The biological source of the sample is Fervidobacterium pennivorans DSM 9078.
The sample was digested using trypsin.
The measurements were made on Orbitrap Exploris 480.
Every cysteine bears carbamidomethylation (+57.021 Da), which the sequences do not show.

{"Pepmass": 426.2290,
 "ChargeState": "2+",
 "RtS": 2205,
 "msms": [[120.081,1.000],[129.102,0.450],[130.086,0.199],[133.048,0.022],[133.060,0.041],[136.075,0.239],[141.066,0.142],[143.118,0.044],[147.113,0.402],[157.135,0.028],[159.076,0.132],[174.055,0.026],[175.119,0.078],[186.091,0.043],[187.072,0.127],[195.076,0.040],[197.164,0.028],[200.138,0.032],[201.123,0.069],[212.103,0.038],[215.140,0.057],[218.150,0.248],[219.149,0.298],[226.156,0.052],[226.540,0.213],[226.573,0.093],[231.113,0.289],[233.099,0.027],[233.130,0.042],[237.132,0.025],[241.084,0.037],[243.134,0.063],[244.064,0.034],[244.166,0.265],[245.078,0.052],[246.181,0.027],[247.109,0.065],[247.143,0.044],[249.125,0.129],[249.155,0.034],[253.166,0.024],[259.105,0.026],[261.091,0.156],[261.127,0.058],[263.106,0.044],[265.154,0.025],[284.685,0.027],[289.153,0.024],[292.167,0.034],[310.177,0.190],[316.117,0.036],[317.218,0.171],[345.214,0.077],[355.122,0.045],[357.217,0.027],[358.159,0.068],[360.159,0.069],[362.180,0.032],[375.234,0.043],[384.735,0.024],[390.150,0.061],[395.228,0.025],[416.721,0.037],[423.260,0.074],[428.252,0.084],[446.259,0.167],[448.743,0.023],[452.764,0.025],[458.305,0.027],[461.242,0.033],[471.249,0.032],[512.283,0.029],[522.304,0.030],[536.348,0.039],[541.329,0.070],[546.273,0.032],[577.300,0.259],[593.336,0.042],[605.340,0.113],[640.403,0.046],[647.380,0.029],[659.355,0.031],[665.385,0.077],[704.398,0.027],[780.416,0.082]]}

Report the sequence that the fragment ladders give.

The precursor appears at m/z 426.2290 with charge 2+; its neutral mass is 850.443 Da.

y series | from C-terminus | start H2O + H+ (19.018):
y1 147.113: +128.095 = K
y2 310.177: +163.064 = Y
y3 423.260: +113.083 = L/I
y4 536.348: +113.088 = L/I
y5 665.385: +129.037 = E
y6 780.416: +115.031 = D
Between the last y ion and the whole peptide (MH+): 71.03 = A

b ladder as read from the N-terminus, with a proton (1.007) as the base:
b? 187.072: +186.065 = perhaps W, or A + D, or E + G (order unknown)
b? 316.117: +129.045 = E

Result: ADELLYK, 850.444 Da (calculated). Caveat: nothing in these steps tells L from I.

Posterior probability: 99%
Marked peaks:
m/z 147.113: y1
m/z 310.177: y2
m/z 423.260: y3
m/z 536.348: y4
m/z 665.385: y5
m/z 780.416: y6
m/z 187.072: b2
m/z 316.117: b3
m/z 129.102: y1-H2O
m/z 130.086: y1-NH3
m/z 292.167: y2-H2O
m/z 647.380: y5-H2O
m/z 159.076: a2
m/z 358.159: internal-DEL
m/z 471.249: internal-DELL
m/z 136.075: imm. Y